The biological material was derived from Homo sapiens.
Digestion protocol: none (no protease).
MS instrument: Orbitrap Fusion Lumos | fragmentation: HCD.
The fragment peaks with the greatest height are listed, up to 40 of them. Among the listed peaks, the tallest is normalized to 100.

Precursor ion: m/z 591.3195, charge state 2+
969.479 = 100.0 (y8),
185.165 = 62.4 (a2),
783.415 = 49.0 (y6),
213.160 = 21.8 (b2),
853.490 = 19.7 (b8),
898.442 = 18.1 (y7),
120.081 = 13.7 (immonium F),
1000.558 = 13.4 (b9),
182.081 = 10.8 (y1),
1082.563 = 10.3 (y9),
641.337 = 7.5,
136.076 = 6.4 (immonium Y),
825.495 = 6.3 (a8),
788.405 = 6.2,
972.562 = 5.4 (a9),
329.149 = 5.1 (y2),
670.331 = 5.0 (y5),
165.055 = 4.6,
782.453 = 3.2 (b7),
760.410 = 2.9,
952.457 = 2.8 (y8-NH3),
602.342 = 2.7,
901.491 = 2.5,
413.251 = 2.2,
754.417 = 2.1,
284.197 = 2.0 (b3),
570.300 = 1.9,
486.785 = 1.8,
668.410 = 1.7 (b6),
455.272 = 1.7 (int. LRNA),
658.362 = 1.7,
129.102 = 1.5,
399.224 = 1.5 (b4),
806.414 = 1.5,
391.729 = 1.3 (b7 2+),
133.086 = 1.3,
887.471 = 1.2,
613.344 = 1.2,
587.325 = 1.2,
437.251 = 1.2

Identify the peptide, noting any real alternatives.
VIADLRNAFY
Est. probability: 99%